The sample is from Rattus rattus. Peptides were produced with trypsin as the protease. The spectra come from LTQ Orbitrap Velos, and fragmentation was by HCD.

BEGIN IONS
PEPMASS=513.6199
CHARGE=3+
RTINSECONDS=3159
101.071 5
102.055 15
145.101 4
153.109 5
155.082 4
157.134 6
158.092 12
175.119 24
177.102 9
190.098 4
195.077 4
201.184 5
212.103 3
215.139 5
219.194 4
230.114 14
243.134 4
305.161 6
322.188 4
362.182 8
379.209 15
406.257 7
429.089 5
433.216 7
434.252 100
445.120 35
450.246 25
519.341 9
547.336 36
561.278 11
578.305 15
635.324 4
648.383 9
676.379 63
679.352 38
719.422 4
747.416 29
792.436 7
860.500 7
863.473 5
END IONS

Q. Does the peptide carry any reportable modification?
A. Yes. Present: an iTRAQ 8-plex tag on the N-terminus.

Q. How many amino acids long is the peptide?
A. 11 residues long.

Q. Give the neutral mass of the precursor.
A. It is 1537.838 Da, since (m/z − 1.00728) × 3 gives that value.

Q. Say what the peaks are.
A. 101.071 = immonium Q, 102.055 = immonium E, 158.092 = y1-NH3, 175.119 = y1, 212.103 = TQ-H2O internal, 215.139 = IT internal, 230.114 = TQ internal, 243.134 = IE internal, 305.161 = y2-NH3, 322.188 = y2, 362.182 = y3-NH3, 379.209 = y3, 406.257 = a1, 433.216 = y4-NH3, 434.252 = b1, 450.246 = y4, 519.341 = a2, 547.336 = b2, 561.278 = y5-NH3, 578.305 = y5, 648.383 = a3, 676.379 = b3, 679.352 = y6, 719.422 = a4, 747.416 = b4, 792.436 = y7, 860.500 = b5, 863.473 = y8

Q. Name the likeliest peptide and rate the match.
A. {"(itraq8)-EIEAITQAGFR": "99%"}